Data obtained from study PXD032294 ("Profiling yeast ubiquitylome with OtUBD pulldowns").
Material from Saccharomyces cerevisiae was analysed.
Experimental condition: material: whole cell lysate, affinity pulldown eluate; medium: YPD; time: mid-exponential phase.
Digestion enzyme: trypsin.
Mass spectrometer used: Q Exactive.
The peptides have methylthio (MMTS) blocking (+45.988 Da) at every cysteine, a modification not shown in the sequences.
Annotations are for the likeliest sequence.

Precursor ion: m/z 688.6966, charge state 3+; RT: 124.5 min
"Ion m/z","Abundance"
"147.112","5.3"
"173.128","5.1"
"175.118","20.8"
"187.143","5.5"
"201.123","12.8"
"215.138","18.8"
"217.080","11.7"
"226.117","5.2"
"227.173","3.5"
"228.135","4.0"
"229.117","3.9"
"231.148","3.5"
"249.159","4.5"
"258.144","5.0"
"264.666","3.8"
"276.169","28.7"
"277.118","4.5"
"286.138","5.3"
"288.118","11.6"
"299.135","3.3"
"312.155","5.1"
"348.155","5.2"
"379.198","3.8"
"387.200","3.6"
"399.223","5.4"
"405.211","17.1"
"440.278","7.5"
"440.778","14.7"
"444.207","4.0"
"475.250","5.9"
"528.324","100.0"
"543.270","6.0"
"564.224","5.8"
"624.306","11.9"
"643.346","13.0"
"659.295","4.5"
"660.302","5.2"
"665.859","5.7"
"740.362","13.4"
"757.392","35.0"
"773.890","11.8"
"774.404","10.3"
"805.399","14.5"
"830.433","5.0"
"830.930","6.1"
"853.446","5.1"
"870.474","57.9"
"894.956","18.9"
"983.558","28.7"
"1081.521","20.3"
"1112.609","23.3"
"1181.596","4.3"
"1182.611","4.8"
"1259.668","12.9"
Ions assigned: {"internal IS-CO": 173.128, "y1+": 175.118, "internal IS": 201.123, "internal SE": 217.080, "internal PQ": 226.117, "internal IL": 227.173, "internal LN": 228.135, "internal KE": 258.144, "y4++": 264.666, "b2+": 276.169, "internal FE": 277.118, "internal SEA": 288.118, "internal EAF": 348.155, "y6++": 379.198, "b3-H2O+": 387.200, "b3+": 405.211, "y4+": 528.324, "y5+": 643.346, "y11++": 665.859, "y6-NH3+": 740.362, "y6+": 757.392, "y13++": 773.890, "b7+": 805.399, "y14++": 830.433, "y14++ isotope": 830.930, "y7-NH3+": 853.446, "y7+": 870.474, "y15++": 894.956, "y8+": 983.558, "b9+": 1081.521, "y9+": 1112.609, "y10+": 1259.668}
Candidate sequences:
* FKEISEAFEILNDPQKR - confident
PTMs: none
Precursor mass error: -0.4 ppm
Intensity explained: 78%
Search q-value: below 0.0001
Precursor neutral mass: 2063.068 Da
Stretches of unproven order: F1-K2, S5-E6, P14-K16